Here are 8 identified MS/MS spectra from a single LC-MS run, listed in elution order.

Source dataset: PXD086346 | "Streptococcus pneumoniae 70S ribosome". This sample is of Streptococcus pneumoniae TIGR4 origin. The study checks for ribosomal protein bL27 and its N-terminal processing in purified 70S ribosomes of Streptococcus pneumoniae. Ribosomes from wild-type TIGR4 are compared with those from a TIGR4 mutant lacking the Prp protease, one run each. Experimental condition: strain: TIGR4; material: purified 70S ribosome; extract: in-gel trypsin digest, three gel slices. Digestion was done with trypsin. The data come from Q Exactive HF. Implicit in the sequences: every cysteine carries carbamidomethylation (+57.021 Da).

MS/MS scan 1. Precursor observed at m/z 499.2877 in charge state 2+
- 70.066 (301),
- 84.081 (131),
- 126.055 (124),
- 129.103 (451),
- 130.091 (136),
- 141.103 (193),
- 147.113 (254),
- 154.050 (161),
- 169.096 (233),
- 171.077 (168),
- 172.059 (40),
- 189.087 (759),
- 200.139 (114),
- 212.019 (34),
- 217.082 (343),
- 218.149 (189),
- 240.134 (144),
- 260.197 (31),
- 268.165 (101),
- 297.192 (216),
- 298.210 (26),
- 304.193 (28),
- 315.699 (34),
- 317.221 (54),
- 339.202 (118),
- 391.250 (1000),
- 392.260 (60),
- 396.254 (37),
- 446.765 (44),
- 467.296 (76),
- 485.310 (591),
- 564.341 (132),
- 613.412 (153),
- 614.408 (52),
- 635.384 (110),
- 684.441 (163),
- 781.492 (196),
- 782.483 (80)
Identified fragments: 147.11 = y1 +K, 218.15 = y2 +A, 317.22 = y3 +V, 485.31 = y5 +PA, 684.44 = y7 +AK, 781.49 = y8 +P, 391.25 = y8^2, 217.08 = b2 +SE, 129.10 = y1-H2O, 200.14 = y2-H2O, 446.77 = y9-H2O^2, 189.09 = a2, 141.10 = int PA-CO, 169.10 = int PA, 268.17 = int PAV, 297.19 = int PAK, 339.20 = int PAVA, 70.07 = imm. P, 84.08 = imm. K-NH3
Peptide candidates:
1) SEPAKPAVAK | 99%
Chemical formula: C44H76N12O14
Calculated monoisotopic mass: 996.5604 Da
Explained intensity: 77%
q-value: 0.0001
Source protein: Translation initiation factor IF-2 (infB, Q97S57)
Position in protein: 76-85

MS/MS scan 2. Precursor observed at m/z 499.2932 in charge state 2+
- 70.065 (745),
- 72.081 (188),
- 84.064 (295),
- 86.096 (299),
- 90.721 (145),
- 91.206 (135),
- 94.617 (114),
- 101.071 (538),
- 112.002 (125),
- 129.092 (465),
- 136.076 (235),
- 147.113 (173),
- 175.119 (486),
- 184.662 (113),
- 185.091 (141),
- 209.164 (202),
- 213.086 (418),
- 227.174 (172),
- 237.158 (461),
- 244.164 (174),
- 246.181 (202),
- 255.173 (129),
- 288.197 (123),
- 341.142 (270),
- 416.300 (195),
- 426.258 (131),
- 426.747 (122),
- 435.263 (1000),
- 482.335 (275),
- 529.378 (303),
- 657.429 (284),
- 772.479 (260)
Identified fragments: 175.12 = y1 +R, 416.30 = y3 +LK, 529.38 = y4 +L, 657.43 = y5 +Q, 772.48 = y6 +D, 435.26 = y7^2 +P, 341.14 = b4, 426.26 = y7-H2O^2, 426.75 = y7-NH3^2, 101.07 = a2, 185.09 = int PD-CO, 213.09 = int PD, 227.17 = int LL, 70.07 = imm. P, 86.10 = imm. L/I
Peptide candidates:
1) GAPDQLLKR | 99%
Chemical formula: C43H76N14O13
Calculated monoisotopic mass: 996.5716 Da
Explained intensity: 60%
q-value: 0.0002
Source protein: P-type Ca(2+) transporter (SP_1551, A0A0H2UQU8)
Position in protein: 465-473

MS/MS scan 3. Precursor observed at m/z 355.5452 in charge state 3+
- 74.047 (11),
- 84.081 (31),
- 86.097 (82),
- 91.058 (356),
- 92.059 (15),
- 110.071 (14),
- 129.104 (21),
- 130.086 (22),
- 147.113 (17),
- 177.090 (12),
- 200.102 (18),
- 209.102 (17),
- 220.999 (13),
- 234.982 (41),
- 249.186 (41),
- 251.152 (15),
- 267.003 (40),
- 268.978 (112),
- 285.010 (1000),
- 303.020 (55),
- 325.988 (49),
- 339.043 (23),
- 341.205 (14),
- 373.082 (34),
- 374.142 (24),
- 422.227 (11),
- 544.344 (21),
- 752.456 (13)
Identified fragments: 147.11 = y1 +K, 544.34 = y5, 341.21 = y6^2 +H, 752.46 = y7 +A, 129.10 = y1-H2O, 130.09 = y1-NH3, 84.08 = imm. K-NH3, 86.10 = imm. L/I, 110.07 = imm. H
Peptide candidates:
1) LAQAHGLNLK | 90%
Chemical formula: C47H81N15O13
Calculated monoisotopic mass: 1063.6138 Da
Explained intensity: 11%
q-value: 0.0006
Source protein: Phosphoenolpyruvate carboxylase (ppc, Q97QX6)
Position in protein: 227-236

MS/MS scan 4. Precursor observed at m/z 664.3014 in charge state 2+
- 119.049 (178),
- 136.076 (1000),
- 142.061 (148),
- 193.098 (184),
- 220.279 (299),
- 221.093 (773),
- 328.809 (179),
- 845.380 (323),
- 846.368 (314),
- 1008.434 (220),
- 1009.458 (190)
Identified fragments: 845.38 = y8, 1008.43 = y9 +Y, 221.09 = b2 +YG, 193.10 = a2, 136.08 = imm. Y
Peptide candidates:
1) YGVYGSYGNYGK | 90%
Chemical formula: C62H82N14O19
Calculated monoisotopic mass: 1326.5881 Da
Explained intensity: 66%
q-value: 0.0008
Source protein: Tyrosine-protein kinase CpsD (cpsD, Q9AHD2)
Position in protein: 215-226

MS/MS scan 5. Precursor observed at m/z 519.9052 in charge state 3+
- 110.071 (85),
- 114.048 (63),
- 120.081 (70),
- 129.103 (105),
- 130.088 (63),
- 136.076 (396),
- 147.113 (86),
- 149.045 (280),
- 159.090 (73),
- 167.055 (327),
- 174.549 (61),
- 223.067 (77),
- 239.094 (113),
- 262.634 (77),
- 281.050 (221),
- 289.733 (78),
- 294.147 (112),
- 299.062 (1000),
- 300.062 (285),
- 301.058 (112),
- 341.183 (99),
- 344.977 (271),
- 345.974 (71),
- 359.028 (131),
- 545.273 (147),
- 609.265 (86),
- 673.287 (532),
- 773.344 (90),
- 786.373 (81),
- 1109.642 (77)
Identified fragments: 147.11 = y1 +K, 294.15 = y2 +M(+15.99), 609.27 = y4 +WE, 673.29 = b6, 786.37 = b7 +L, 129.10 = y1-H2O, 130.09 = y1-NH3, 545.27 = y4-CH4SO, 136.08 = imm. Y, 159.09 = imm. W
Peptide candidates:
1) TREGNDLYWEM(+15.99)K | 90%
Chemical formula: C67H100N18O23S
Calculated monoisotopic mass: 1556.6929 Da
Explained intensity: 32%
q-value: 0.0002
Source protein: ATP synthase subunit beta (atpD, Q97PT6)
Position in protein: 189-200

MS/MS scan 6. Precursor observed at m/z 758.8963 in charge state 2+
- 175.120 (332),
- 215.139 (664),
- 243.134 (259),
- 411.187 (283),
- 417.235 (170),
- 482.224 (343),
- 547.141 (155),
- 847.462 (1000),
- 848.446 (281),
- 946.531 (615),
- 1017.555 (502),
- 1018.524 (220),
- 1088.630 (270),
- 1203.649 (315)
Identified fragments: 175.12 = y1 +R, 847.46 = y7, 946.53 = y8 +V, 1017.56 = y9 +A, 243.13 = b2 +EL, 411.19 = b4-H2O, 482.22 = b5-H2O, 215.14 = a2
Peptide candidates:
1) ELADAAVSTIEIER | 90%
Chemical formula: C64H109N17O25
Calculated monoisotopic mass: 1515.7781 Da
Explained intensity: 74%
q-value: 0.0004
Source protein: Small ribosomal subunit protein uS3 (rpsC, P0A4C3)
Position in protein: 45-58

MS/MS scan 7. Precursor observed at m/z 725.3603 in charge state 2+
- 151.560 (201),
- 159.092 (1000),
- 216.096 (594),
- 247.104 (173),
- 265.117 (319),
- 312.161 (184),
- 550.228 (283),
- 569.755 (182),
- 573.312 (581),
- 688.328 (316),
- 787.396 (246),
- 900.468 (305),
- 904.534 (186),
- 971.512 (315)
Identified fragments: 573.31 = y5, 688.33 = y6 +D, 787.40 = y7 +V, 900.47 = y8 +L, 971.51 = y9 +A, 550.23 = b4, 265.12 = a2, 159.09 = imm. W
Peptide candidates:
1) EYWALVDGNINR | 90%
Chemical formula: C65H96N18O20
Calculated monoisotopic mass: 1448.7048 Da
Explained intensity: 69%
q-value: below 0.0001
Source protein: RNA pseudouridylate synthase (SP_2011, A0A0H2URZ7)
Position in protein: 161-172

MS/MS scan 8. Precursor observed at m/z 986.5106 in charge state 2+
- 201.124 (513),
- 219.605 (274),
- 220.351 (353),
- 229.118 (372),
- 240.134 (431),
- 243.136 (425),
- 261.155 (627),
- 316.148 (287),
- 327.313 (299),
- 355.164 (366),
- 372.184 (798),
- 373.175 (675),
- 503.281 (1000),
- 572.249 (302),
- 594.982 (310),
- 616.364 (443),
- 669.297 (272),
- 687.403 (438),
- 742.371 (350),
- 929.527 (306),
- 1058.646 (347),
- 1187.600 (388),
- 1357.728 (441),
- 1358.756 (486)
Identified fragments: 261.16 = y2 +NK, 503.28 = y4 +LE, 616.36 = y5 +I, 687.40 = y6 +A, 929.53 = y8 +EI, 1187.60 = y10 +EE, 1357.73 = y12 +GL, 373.18 = b4, 372.18 = y3-H2O, 240.13 = b3-H2O, 355.16 = b4-H2O, 201.12 = int SL, 229.12 = int LD, 316.15 = int SLD
Peptide candidates:
1) GSLDLEGLEEEIAILENK | 90%
Chemical formula: C85H142N20O33
Calculated monoisotopic mass: 1971.0048 Da
Explained intensity: 67%
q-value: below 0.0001
Source protein: Peptide chain release factor 2 (prfB, Q2MGI2)
Position in protein: 22-39